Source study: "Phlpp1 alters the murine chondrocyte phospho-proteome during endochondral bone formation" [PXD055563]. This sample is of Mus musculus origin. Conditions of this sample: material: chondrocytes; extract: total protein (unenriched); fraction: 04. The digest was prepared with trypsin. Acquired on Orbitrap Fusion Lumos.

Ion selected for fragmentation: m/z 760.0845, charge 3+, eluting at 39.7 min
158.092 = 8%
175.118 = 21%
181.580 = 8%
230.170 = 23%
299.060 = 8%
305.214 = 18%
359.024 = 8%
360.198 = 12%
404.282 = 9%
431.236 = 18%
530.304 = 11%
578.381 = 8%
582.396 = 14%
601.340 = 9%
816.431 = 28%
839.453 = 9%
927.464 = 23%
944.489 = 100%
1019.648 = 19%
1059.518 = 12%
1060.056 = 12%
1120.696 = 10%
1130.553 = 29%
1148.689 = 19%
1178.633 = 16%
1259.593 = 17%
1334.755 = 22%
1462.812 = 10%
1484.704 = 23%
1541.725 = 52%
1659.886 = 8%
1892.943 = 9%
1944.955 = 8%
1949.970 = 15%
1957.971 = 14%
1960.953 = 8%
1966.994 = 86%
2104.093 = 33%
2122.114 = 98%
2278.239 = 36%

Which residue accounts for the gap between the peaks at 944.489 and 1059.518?
Here the gap is 115.029, a match for aspartate (D) with its residue mass of 115.027.

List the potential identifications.
(tmtpro)-K(tmtpro)GPQEADQGGTAVAAGGR
Match probability: 99%
Other contenders: -

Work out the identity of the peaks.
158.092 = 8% y1-NH3
175.118 = 21% y1
181.580 = 8% unassigned
230.170 = 23% unassigned
299.060 = 8% unassigned
305.214 = 18% whole tag
359.024 = 8% unassigned
360.198 = 12% y4
404.282 = 9% unassigned
431.236 = 18% y5
530.304 = 11% y6
578.381 = 8% unassigned
582.396 = 14% unassigned
601.340 = 9% y7
816.431 = 28% y10
839.453 = 9% b11++
927.464 = 23% y11-NH3
944.489 = 100% y11
1019.648 = 19% b4
1059.518 = 12% y12
1060.056 = 12% unassigned
1120.696 = 10% a5
1130.553 = 29% y13
1148.689 = 19% b5
1178.633 = 16% unassigned
1259.593 = 17% y14
1334.755 = 22% b7
1462.812 = 10% b8
1484.704 = 23% y16
1541.725 = 52% y17
1659.886 = 8% b11-H2O
1892.943 = 9% unassigned
1944.955 = 8% unassigned
1949.970 = 15% unassigned
1957.971 = 14% unassigned
1960.953 = 8% unassigned
1966.994 = 86% unassigned
2104.093 = 33% unassigned
2122.114 = 98% unassigned
2278.239 = 36% precursor

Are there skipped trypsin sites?
Missed after K1; count 1.

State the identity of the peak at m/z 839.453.
The annotation at m/z 839.453 is b11++, which stands for the first 11 residues (KGPQEADQGGT), charge 2+.

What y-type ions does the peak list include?
y1, y4, y5, y6, y7, y10, y11, y12, y13, y14, y16 and y17.

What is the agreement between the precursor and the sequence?
The calculated m/z is 760.0847, so the error is -0.3 ppm.